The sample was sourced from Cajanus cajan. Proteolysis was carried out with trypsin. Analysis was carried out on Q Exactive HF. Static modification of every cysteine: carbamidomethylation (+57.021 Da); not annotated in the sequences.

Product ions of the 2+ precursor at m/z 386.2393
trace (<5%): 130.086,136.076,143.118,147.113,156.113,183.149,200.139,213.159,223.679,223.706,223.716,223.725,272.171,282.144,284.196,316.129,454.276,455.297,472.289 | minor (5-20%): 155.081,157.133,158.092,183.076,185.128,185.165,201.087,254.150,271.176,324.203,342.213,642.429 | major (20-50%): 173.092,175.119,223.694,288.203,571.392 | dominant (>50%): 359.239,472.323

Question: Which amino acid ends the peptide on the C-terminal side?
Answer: It is arginine (R).

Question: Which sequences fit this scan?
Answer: EAVLAIR
Match probability: 0.99
Competing matches: none

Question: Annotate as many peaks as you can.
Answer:
- internal LA-CO, 157.133
- y1-NH3, 158.092
- a2, 173.092
- y1, 175.119
- b2-H2O, 183.076
- internal LA, 185.128
- internal VL-CO, 185.165
- b2, 201.087
- internal VL, 213.159
- y2-NH3, 271.176
- b3-H2O, 282.144
- internal AVL, 284.196
- y2, 288.203
- y3-NH3, 342.213
- y3, 359.239
- y4-NH3, 455.297
- y4, 472.323
- y5, 571.392
- y6, 642.429

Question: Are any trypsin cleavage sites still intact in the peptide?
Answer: The peptide contains none.